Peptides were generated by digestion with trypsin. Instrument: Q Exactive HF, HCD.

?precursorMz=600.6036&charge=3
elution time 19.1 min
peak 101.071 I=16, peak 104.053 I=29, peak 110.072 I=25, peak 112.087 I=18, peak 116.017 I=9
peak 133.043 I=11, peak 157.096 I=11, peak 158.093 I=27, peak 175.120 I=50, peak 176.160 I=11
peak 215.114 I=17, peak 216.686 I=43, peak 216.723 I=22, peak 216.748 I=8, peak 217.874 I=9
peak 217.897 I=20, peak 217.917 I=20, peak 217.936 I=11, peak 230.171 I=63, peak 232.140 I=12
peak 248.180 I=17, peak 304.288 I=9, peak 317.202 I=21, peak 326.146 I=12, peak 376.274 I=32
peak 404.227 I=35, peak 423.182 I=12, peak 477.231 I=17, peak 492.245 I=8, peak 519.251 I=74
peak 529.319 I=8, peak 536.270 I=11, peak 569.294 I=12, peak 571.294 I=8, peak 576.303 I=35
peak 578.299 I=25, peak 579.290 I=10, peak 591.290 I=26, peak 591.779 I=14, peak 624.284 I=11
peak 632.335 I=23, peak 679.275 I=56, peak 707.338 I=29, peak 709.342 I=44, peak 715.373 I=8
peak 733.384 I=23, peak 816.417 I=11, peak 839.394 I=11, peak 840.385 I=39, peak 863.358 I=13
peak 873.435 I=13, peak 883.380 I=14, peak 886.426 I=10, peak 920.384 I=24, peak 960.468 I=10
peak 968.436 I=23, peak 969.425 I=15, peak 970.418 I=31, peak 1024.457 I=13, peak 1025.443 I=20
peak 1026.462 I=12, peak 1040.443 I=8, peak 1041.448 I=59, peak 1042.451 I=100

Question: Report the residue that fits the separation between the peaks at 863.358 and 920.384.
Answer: The residue matching the gap of 57.026 is glycine (G), residue mass 57.021.

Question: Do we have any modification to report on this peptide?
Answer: Yes. To be listed: a TMT 6/10/11-plex tag on the N-terminus, carbamidomethylation on C1, carbamidomethylation on C3 and oxidation on M7.

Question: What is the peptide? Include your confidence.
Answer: [TMT6plex]-C[Carbamidomethyl]EC[Carbamidomethyl]PSGM[Oxidation]TLDATGR - firm

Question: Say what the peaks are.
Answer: Imm-M = 104.053 | Imm-R-NH3 = 112.087 | Imm-C(cam) = 133.043 | y1-NH3 = 158.093 | y1 = 175.120 | y2-NH3 = 215.114 | intact tag = 230.171 | y2 = 232.140 | y4 = 404.227 | b2 = 519.251 | y6 = 632.335 | b3 = 679.275 | y7-H2O = 715.373 | y7 = 733.384 | y8-CH4SO = 816.417 | b5 = 863.358 | b6 = 920.384

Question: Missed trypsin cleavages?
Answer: Count: 0.